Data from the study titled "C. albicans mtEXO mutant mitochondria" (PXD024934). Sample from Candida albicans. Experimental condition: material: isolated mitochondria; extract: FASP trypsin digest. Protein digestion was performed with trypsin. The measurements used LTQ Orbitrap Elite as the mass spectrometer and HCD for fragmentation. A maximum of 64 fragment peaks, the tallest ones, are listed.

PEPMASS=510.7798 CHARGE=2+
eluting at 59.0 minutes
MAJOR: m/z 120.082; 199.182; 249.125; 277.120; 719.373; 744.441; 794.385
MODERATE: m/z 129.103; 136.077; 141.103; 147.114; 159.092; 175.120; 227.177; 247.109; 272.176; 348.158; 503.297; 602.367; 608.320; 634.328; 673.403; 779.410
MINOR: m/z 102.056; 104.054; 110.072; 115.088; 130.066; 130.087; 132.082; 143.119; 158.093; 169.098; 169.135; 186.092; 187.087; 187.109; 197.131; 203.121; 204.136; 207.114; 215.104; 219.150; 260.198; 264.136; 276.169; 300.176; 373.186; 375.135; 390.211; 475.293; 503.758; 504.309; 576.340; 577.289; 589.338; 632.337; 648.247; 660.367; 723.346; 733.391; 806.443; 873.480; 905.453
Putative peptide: FEAAVLNTR
Assignment confidence: near certain, 99%
Molecular formula: C45H73N13O14
Matched intensity: 42%
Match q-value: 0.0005
Fragment ions: 102.056 is immonium E; 120.082 is immonium F; 158.093 is y1-NH3; 175.120 is y1; 249.125 is a2; 276.169 is y2; 277.120 is b2; 348.158 is b3; 373.186 is y3-NH3; 390.211 is y3; 503.297 is y4; 602.367 is y5; 673.403 is y6; 744.441 is y7; 873.480 is y8